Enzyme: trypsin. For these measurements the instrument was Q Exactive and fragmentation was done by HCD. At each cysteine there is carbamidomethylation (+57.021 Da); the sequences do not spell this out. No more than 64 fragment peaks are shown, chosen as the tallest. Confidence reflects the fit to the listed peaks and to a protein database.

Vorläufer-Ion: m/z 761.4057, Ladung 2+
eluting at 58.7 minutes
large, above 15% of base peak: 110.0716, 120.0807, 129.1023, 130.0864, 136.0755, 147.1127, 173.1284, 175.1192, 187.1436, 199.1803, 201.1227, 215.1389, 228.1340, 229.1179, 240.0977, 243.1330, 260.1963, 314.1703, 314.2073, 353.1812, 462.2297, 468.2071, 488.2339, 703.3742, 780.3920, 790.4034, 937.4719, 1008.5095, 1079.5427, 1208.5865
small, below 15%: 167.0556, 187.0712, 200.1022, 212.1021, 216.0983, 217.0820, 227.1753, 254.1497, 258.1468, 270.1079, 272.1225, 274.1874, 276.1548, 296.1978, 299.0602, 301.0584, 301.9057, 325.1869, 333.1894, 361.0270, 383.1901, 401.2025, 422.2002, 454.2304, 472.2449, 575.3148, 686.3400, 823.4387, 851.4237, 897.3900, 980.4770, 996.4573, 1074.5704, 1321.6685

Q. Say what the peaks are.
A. y1 +R = 175.12, y4 +SAE = 462.23, y5 +L = 575.31, y6 +Q = 703.37, y7 +S = 790.40, y8 +F = 937.47, y9 +A = 1008.51, y10 +A = 1079.54, y11 +E = 1208.59, y12 +I = 1321.67, b2 +SL = 201.12, b3 +I = 314.21, y6-17 = 686.34, b3-18 = 296.20, a2 = 173.13, int LI-28 = 199.18, int IE-28 = 215.14, int SQ = 216.10, int LI = 227.18, int IE = 243.13, int EAA = 272.12, int IEA = 314.17, int LSAE = 401.20, imm. F = 120.08

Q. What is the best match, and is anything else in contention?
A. SLIEAAFSQLSAER
Conf.: 90%
Close rivals: nothing close

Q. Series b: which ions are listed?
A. b2 and b3.

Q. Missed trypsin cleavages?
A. Zero.